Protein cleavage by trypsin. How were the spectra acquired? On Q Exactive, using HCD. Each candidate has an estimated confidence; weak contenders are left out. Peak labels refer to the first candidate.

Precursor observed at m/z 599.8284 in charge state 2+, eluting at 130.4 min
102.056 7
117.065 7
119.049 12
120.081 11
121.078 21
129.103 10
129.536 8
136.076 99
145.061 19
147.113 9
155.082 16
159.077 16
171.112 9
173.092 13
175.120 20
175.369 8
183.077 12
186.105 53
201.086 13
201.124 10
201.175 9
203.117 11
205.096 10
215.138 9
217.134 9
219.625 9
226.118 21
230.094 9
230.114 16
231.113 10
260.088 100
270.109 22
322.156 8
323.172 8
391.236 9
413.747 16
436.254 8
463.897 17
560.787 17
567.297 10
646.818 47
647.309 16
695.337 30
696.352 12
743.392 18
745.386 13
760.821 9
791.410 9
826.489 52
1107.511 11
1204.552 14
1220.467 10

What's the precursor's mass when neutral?
Mass (neutral) 1197.642 Da, computed as (m/z − 1.00728) × 2.

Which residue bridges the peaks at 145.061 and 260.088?
That is a gap of 115.027, so it matches aspartate (D) (residue mass 115.027).

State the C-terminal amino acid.
K, that is, lysine.

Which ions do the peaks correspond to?
- 147.113: y(1)
- 391.236: y(3)
- 826.489: y(7)
- 413.747: y(7)^2+
- 145.061: b(2)
- 260.088: b(3)
- 695.337: b(7)
- 129.103: y(1)-H2O
- 117.065: a(2)
- 323.172: int. PQP
- 436.254: int. LPQP
- 567.297: int. PQPIM

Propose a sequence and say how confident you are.
SGDLPQPIMLK 98%

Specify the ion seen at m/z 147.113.
m/z 147.113: y(1), the last residue (K), charge 1+.

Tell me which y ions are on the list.
y1, y3 and y7.